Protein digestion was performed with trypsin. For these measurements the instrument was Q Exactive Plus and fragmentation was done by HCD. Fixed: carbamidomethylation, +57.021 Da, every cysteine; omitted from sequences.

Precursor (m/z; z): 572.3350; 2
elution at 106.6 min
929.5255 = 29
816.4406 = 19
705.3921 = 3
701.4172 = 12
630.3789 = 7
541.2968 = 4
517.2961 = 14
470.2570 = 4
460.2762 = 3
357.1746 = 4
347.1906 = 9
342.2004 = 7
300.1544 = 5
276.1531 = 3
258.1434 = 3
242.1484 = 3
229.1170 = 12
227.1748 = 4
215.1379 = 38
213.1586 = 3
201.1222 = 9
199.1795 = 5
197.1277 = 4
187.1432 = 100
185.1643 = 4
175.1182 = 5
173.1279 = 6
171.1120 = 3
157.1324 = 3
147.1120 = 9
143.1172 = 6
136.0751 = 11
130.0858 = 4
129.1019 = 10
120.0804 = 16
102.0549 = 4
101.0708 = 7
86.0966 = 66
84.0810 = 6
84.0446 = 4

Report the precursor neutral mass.
By the relation M = (m/z − 1.00728) × 2, M is 1142.655 Da.

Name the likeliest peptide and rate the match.
TLLDALGLAEK (confident, 99%)

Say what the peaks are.
84.0446: immonium E-H2O | 84.0810: immonium K-NH3 | 86.0966: immonium L/I | 102.0549: immonium E | 129.1019: y1-H2O | 130.0858: y1-NH3 | 143.1172: int. LG-CO | 147.1120: y1 | 171.1120: int. LG | 187.1432: a2 | 197.1277: b2-H2O | 199.1795: int. LL-CO | 201.1222: int. LD-CO | 215.1379: b2 | 227.1748: int. LL | 229.1170: int. LD | 242.1484: int. ALG | 258.1434: y2-H2O | 276.1531: y2 | 300.1544: int. LDA | 342.2004: int. LLD | 347.1906: y3 | 357.1746: int. DALG | 460.2762: y4 | 517.2961: y5 | 630.3789: y6 | 701.4172: y7 | 816.4406: y8 | 929.5255: y9

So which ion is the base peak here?
The ion a2 gives the peak at m/z 187.1432; it corresponds to the first 2 residues (TL), charge 1+, minus CO.

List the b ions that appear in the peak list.
b2.

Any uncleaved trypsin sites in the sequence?
No.